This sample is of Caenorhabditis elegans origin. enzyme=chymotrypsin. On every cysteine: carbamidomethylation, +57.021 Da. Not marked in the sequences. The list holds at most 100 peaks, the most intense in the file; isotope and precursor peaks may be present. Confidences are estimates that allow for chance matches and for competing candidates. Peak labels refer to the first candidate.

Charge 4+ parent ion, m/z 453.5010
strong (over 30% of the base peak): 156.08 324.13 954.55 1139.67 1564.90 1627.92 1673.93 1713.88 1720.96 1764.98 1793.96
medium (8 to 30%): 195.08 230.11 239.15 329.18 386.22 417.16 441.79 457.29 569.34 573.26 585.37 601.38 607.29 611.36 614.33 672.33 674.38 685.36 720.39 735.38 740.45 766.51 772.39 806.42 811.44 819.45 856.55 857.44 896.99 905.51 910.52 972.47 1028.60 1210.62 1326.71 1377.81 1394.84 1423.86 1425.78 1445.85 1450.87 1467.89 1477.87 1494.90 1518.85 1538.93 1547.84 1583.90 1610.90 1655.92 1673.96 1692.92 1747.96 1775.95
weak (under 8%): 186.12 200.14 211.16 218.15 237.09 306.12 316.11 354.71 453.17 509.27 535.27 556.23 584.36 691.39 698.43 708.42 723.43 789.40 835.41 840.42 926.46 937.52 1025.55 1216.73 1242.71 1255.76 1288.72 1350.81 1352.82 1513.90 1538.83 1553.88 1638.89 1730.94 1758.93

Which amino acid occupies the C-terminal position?
That is histidine (H).

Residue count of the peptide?
Residues: 15.

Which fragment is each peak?
156.08	y1 +H
316.11	y2 +C
417.16	y3 +T
573.26	y4 +R
672.33	y5 +V
857.44	y7 +GK
972.47	y8 +D
614.33	y10^2 +RV
1326.71	y11 +V
1425.78	y12 +V
230.11	b2 +TQ
386.22	b3 +R
584.36	b5 +VV
740.45	b6 +R
954.55	b8 +VD
1139.67	b10 +GK
1394.84	b12 +VR
1655.92	b14 +TC
556.23	y4-NH3
840.42	y7-NH3
1210.62	y10-NH3
1692.92	y14-NH3
723.43	b6-NH3
937.52	b8-NH3
611.36	b11-NH3^2
1377.81	b12-NH3
1477.87	b13-H2O
1638.89	b14-NH3
1627.92	a14

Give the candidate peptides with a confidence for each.
1. TQRVVRVDGKVRTCH [99%]